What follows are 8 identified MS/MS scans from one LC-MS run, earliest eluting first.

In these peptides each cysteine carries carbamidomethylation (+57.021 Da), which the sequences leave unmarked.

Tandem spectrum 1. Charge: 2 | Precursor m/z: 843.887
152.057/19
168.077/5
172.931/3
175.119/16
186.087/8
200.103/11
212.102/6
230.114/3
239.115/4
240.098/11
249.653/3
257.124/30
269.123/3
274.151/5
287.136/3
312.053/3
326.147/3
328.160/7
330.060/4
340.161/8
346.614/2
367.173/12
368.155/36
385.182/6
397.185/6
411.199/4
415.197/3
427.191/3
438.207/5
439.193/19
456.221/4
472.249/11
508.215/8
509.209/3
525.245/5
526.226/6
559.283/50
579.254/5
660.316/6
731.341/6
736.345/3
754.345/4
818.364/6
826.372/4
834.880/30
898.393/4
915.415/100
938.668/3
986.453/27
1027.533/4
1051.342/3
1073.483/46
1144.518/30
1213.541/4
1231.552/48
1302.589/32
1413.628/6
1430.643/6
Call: QGAQASASAPSGDSPAER - confident
Residues the ladder does not order: Q1-G2, S11-D13, P15-E17
Explained peaks:
b2-18	168.077
y1	175.119
b2	186.087
internal-AQ	200.103
internal-ASA-18	212.102
internal-ASA	230.114
b3-18	239.115
b3-17	240.098
b3	257.124
y2-17	287.136
internal-GAQA	328.160
b4-18	367.173
b4-17	368.155
b4	385.182
b5-18	438.207
b5-17	439.193
b5	456.221
y4	472.249
b6-18	525.245
b6-17	526.226
y5	559.283
b9-18	754.345
y8	818.364
p-18^2	834.880
y9-17	898.393
y9	915.415
y10	986.453
y11	1073.483
y12	1144.518
y13-18	1213.541
y13	1231.552
y14	1302.589
y15-17	1413.628
y15	1430.643

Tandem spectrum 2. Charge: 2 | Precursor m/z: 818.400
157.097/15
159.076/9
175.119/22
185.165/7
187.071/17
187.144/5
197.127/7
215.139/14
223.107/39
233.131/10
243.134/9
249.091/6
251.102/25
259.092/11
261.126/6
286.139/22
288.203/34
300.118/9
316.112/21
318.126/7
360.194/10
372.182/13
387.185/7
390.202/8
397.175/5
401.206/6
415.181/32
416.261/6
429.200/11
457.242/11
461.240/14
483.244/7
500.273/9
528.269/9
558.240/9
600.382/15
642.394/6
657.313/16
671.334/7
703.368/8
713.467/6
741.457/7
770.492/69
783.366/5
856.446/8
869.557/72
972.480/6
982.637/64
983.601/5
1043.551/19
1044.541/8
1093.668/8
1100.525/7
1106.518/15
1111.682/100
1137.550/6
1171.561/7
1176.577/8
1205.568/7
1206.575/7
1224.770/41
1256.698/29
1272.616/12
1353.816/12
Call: SYITAEDGTQIFYK - fairly confident
Residues the ladder does not order: S1-Y2, E6-D7, G8-I11, F12-K14
Explained peaks:
a2	223.107
b2	251.102
y3	457.242
y7	856.446
y9	1100.525
y10	1171.561
y11	1272.616

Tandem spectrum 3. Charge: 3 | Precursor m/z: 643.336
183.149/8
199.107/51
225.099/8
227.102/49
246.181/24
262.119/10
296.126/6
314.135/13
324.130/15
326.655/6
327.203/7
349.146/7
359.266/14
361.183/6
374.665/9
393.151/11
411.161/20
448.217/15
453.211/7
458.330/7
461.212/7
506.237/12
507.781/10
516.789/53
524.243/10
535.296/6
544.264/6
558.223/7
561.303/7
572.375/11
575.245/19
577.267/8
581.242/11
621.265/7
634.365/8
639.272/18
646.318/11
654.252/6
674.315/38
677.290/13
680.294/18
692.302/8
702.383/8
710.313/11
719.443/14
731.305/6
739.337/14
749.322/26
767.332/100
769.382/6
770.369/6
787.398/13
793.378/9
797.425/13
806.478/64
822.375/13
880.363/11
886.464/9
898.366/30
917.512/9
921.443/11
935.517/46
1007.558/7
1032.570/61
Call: AEDHQVLQPLYVSVMAK - fairly confident
Residues the ladder does not order: A1-Q5, P9-L10, S13-K17
Explained peaks:
y5	535.296
b5	581.242
y6	634.365
b6	680.294
b7	793.378
y7	797.425
b8	921.443
y9	1007.558
Probably mixed in: GEHSIDAGMPESFNVLVK, charge 3, m/z 643.98; its peaks: y2 246.181, b3 324.130, y3 359.266, b4 411.161, y5 572.375, b6 639.272, b7 710.313, y6 719.443, b8 767.332, y7 806.478, y8 935.517, y9 1032.570

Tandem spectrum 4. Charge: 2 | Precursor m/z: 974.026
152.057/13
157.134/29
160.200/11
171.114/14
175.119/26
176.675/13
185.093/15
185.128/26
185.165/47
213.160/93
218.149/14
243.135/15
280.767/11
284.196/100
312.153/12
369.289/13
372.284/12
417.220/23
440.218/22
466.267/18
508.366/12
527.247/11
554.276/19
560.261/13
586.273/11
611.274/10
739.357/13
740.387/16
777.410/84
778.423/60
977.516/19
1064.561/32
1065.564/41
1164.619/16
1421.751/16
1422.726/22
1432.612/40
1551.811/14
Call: LVAIESGNVSSLPDVTFAK - fairly confident
Residues the ladder does not order: L1-V2, I4-V9, S11-L12, P13-V15, T16-F17, A18-K19
Explained peaks:
internal-AI-28	157.134
internal-VA	171.114
internal-AI	185.128
a2	185.165
b2	213.160
y2	218.149
internal-IE	243.135
b3	284.196
internal-PDV	312.153
y4	466.267
y7	777.410
y9	977.516
y10	1064.561
y10 M+1	1065.564

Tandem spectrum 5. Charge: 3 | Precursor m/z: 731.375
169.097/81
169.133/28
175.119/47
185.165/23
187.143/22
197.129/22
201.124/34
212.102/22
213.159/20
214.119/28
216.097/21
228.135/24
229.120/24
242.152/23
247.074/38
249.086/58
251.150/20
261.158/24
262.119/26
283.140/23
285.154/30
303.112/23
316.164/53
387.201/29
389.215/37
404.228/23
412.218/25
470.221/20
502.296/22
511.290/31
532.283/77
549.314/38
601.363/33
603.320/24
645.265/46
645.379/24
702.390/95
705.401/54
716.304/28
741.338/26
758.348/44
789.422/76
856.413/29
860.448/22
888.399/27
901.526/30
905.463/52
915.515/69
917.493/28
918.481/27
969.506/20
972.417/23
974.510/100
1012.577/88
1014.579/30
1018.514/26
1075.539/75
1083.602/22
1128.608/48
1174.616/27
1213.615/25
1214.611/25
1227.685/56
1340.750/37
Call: MDIQGNVFIVTGGASGLGAGTAR - confident
Residues the ladder does not order: M1-D2, I3-V7, F8-I9, G18-A19, G20-A22
Explained peaks:
y1	175.119
internal-TGG	216.097
internal-GLG	228.135
internal-LGA	242.152
b2	247.074
y4-17	387.201
y4	404.228
y6	532.283
y7	645.379
y8	702.390
b7-17	741.338
b7	758.348
y9	789.422
y10	860.448
b8-17	888.399
y11	917.493
y12	974.510
b9	1018.514
y13	1075.539
y14	1174.616

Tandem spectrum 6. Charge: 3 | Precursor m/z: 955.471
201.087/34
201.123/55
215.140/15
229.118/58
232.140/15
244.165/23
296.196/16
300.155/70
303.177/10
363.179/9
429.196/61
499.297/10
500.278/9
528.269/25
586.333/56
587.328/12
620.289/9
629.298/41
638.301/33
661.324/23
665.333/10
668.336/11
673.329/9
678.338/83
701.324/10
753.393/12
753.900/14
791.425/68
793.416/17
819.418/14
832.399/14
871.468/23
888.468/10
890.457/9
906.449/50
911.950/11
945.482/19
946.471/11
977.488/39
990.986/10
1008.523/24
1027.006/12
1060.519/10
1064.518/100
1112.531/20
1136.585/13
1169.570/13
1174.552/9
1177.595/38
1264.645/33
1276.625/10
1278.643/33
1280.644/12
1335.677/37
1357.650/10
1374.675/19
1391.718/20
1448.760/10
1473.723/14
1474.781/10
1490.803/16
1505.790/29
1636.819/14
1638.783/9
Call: DLAEVIGDAGTWMGIAGAQHGLDSPVGAR - confident
Residues the ladder does not order: D1-L2, G7-A9, G10-T11, G17-A18, G21-D23, P25-V26, G27-R29
Explained peaks:
a2	201.123
b2	229.118
b3	300.155
y3	303.177
b4	429.196
y5	499.297
b5	528.269
y6	586.333
y14^2	668.336
y16^2	753.393
y16^2 M+1	753.900
y9	871.468
y18^2	911.950
y20^2	990.986
y10	1008.523
y23^2	1112.531
y11	1136.585
b24-18^2	1174.552
y13	1264.645
y14	1335.677
y15	1448.760
y16	1505.790
y17	1636.819
Probably mixed in: KFNEAAGNLNNTVVLTISADLPFAMGR, charge 3, m/z 955.16; its peaks: y2 232.140, y3 363.179, y6 678.338, y7 791.425, b8 832.399, y8 906.449, b9 945.482, y9 977.488, y10 1064.518, y11 1177.595, y12 1278.643, y14 1490.803

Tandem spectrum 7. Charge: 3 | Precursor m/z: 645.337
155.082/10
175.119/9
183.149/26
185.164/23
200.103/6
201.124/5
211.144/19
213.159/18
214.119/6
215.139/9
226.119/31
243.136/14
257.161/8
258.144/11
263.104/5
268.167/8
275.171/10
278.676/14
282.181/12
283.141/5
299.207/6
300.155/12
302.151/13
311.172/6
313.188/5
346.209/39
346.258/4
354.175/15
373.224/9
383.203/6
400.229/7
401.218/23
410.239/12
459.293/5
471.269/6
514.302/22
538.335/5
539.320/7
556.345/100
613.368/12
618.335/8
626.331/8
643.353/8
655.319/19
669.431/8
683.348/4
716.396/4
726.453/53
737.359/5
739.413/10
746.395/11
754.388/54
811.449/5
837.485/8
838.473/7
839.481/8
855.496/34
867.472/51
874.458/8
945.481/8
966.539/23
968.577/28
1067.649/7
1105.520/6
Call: FDVAAVLICAGAGAFAPQR - fairly confident
Residues the ladder does not order: F1-D2, V3-L7, G11-A12, G13-A14, P17-Q18
Explained peaks:
y1	175.119
b2	263.104
y3-17	383.203
y3	400.229
y4	471.269
y5	618.335
b7	716.396
y7	746.395
y9	874.458
y10	945.481
y11	1105.520
Probably mixed in: AGPQPGFVIVLEGLPIAQK, charge 3, m/z 645.38; its peaks: b3 226.119, y2 275.171, y3 346.209, b4 354.175, y4 459.293, y5 556.345, b7 655.319, y6 669.431, y7 726.453, b8 754.388, y8 855.496, b9 867.472, b10 966.539, y9 968.577, y10 1067.649

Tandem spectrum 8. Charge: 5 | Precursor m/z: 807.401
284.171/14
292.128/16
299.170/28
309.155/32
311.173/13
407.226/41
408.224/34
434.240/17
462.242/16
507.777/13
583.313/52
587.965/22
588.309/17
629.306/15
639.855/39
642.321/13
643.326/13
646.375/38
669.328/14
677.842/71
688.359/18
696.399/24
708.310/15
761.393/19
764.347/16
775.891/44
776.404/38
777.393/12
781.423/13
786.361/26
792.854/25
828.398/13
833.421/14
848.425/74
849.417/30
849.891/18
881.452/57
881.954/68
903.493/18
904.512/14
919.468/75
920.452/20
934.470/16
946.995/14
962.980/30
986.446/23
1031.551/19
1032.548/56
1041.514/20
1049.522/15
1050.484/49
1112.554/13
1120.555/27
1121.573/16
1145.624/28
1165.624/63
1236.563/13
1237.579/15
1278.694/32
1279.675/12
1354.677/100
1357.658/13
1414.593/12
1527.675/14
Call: AVGAYFMVDMAHYAGLIAAGVYPNPVPHADFVTTTTHK - fairly confident
Residues the ladder does not order: A1-A4, F6-A14, L16-V21, P23-N24, P25-V26, D30-V32, H37-K38
Explained peaks:
y2	284.171
internal-GAY	292.128
b4	299.170
internal-PNP	309.155
internal-NPV	311.173
internal-PNPV	408.224
a5	434.240
b5	462.242
y16^3	587.965
y11^2	629.306
y17^3	642.321
y12-17^2	669.328
y12^2	677.842
y6	688.359
b14^2	764.347
y14^2	775.891
b15^2	792.854
y16^2	881.452
y16^2 M+1	881.954
y17^2	962.980
y9	1049.522
y10	1120.555
y12	1354.677
b14	1527.675

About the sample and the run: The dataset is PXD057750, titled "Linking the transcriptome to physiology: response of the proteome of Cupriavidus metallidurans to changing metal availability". The specimen is from Cupriavidus metallidurans CH34. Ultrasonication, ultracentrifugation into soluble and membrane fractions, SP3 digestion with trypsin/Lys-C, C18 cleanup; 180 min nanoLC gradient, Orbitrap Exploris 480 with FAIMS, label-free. Conditions of this sample: medium: Tris-buffered mineral salt medium with sodium gluconate. The protein sample was treated with trypsin for digestion. Fragment spectra were generated by HCD and measured on Orbitrap Exploris 480.